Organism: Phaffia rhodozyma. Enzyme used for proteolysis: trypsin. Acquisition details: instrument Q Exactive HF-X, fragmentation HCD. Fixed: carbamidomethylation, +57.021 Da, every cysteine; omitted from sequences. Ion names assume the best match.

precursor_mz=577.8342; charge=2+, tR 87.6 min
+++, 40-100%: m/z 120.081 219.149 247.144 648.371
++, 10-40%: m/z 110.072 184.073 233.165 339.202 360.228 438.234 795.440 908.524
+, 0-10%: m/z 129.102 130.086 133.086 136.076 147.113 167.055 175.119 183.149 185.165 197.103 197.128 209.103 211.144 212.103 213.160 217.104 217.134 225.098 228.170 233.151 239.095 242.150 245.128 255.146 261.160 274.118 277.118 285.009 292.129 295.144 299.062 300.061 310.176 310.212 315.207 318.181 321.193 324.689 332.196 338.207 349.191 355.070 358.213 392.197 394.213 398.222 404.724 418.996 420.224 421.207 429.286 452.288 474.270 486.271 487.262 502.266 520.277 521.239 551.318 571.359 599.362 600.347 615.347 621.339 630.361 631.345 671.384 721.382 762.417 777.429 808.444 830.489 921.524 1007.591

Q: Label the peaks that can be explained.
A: y1 (147.113); y2 (310.176); y3 (438.234); y4 (551.318); y5 (648.371); y5^2+ (324.689); y6 (795.440); y6^2+ (398.222); y7 (908.524); y8 (1007.591); b2 (247.144); b3 (360.228); y1-18 (129.102); y1-17 (130.086); y3-18 (420.224); y3-17 (421.207); y5-17 (631.345); a2 (219.149); int PI-28 (183.149); int VL-28 (185.165); int PI (211.144); int VL (213.160); int FP-28 (217.134); int LF-28 (233.165); int IQ (242.150); int FP (245.128); int LF (261.160); int QY (292.129); int PIQ (339.202); int LFP (358.213); int FPIQ (486.271); int PIQY (502.266); F immonium (120.081); Y immonium (136.076)

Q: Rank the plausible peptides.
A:
1) FVLFPIQYK [99%]

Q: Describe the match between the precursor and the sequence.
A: That is an error of +0.2 ppm, since the calculated m/z is 577.8341.

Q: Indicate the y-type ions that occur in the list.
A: y1, y2, y3, y4, y5, y6, y7 and y8.

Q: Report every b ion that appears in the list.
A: b2 and b3.

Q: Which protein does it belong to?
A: Ribonucleotide reductase small subunit (A0A0F7SFI9), residues 62 to 70.